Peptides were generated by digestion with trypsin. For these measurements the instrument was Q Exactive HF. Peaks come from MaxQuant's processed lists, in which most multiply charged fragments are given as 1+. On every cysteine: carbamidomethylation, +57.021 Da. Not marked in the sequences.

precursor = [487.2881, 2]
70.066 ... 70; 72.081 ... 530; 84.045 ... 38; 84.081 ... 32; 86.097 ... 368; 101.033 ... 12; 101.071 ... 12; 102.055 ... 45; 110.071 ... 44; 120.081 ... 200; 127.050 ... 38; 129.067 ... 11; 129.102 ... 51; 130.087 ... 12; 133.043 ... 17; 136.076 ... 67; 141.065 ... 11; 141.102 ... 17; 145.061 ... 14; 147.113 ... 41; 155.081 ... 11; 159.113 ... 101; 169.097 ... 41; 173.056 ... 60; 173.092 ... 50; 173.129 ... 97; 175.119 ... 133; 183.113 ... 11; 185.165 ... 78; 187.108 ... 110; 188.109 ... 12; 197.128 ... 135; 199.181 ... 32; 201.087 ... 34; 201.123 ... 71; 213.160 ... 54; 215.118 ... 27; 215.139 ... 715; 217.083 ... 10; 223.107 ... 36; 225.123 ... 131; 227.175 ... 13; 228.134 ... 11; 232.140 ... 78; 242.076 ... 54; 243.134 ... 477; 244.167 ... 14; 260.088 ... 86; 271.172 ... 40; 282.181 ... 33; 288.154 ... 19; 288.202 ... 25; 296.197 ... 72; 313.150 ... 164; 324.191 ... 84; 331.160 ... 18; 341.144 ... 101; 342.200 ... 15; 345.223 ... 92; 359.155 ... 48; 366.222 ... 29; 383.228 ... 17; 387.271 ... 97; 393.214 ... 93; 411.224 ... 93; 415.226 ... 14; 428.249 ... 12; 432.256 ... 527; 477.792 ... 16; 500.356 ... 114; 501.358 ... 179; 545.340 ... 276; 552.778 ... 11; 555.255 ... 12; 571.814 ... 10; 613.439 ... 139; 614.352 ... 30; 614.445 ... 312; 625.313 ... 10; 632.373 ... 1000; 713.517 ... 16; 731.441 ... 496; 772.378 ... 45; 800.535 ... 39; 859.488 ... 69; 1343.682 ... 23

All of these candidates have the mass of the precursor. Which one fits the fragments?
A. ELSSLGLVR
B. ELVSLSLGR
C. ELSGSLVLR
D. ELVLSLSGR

Option B, ELVSLSLGR. Matches among the b and y ions: 5 for A, 10 for B, 7 for C and 8 for D.

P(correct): 0.99
Annotated peaks: 72.08 imm. V, 84.05 imm. E-H2O, 86.10 imm. L/I, 102.06 a1, 159.11 int(VS-CO), 169.10 int(VS-H2O), 173.13 int(SL-CO), 175.12 y1, 183.11 int(SL-H2O), 185.17 int(LV-CO), 187.11 int(VS), 188.11 int(VS) iso1, 201.12 int(SL), 213.16 int(LV), 215.14 a2, 225.12 b2-H2O, 232.14 y2, 243.13 b2, 288.15 int(SLS), 324.19 b3-H2O, 342.20 b3, 345.22 y3, 366.22 y7^2+, 411.22 b4-H2O, 415.23 y4-NH3, 432.26 y4, 545.34 y5, 632.37 y6, 731.44 y7